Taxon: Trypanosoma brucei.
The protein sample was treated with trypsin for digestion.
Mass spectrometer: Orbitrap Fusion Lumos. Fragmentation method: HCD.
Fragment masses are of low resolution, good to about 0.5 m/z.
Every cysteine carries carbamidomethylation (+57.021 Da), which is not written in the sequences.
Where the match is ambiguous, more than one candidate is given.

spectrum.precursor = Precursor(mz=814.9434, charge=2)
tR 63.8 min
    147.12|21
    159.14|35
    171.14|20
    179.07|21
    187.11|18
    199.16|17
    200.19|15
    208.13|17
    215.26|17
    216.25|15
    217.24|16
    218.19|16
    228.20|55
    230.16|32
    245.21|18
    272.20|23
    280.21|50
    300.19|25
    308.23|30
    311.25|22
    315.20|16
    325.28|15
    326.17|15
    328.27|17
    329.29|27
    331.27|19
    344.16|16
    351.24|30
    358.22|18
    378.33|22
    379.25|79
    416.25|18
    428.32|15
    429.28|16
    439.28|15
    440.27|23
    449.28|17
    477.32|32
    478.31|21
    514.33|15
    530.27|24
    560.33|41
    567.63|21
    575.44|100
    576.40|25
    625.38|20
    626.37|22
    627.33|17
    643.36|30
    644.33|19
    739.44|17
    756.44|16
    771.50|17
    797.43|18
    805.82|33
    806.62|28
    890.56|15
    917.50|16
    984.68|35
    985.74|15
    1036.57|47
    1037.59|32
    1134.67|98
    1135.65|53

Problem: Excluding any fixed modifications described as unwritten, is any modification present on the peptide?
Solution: No, none to report.

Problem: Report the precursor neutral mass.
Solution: The neutral mass is 1627.872 Da, from (m/z − 1.00728) × 2.

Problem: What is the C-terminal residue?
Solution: K, lysine.

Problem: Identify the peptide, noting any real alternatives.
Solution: QPVAVPFEADPFLAK, 0.99

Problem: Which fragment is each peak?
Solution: 147.12 = y1; 331.27 = y3; 575.44 = y5; 890.56 = y8; 1134.67 = y10; 325.28 = b3; 739.44 = b7; 208.13 = b2-H2O; 308.23 = b3-NH3; 378.33 = b4-H2O; 379.25 = b4-NH3; 477.32 = b5-H2O; 1036.57 = b10-H2O; 805.82 = prec-H2O^2+; 576.40 = y5 isotope; 1135.65 = y10 isotope

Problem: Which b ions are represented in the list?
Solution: b3 and b7.

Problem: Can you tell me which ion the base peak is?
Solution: The peak at m/z 575.44 is assigned to y5, which represents the last 5 residues (PFLAK), charge 1+.

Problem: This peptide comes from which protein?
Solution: Cyclic nucleotide-binding domain-containing protein (Tb03.48K5.800, Q582N5), residues 789 to 803.

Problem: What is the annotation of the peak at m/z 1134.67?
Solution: m/z 1134.67 is assigned as y10, that is, the last 10 residues (PFEADPFLAK), charge 1+.